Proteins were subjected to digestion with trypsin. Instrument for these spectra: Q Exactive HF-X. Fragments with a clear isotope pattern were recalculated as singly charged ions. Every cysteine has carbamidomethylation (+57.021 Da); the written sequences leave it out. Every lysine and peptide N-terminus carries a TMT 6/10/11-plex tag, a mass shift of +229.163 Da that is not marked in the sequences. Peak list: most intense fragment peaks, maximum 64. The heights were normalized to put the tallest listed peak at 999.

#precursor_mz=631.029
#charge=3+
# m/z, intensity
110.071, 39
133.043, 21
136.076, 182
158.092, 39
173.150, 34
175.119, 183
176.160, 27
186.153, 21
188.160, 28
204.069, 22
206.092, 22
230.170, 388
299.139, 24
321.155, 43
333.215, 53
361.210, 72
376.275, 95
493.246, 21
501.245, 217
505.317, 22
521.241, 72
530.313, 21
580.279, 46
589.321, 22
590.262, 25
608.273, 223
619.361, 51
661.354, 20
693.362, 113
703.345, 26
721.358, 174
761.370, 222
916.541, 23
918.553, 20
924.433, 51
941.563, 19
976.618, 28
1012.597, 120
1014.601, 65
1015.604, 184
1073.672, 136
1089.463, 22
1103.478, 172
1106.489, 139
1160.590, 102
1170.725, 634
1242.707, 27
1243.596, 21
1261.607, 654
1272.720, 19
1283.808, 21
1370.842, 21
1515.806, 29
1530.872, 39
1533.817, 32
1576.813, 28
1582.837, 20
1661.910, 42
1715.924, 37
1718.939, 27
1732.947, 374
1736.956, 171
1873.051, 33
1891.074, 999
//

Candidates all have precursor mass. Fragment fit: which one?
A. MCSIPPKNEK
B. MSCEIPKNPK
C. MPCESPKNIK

It's A: MCSIPPKNEK. b and y ions that find a matching peak: 15 for A, 6 for B and 4 for C.

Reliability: 99%
Ions assigned:
ion	m/z
Imm-C(cam)	133.043
intact tag	230.170
a1	333.215
b1	361.210
y1	376.275
a2	493.246
y2	505.317
b2	521.241
a3	580.279
b3-H2O	590.262
b3	608.273
y3	619.361
a4	693.362
b4-H2O	703.345
b4	721.358
y4	976.618
y5	1073.672
y6	1170.725
b7	1272.720
y7	1283.808
y8	1370.842
b9	1515.806
y9	1530.872
precursor	1891.074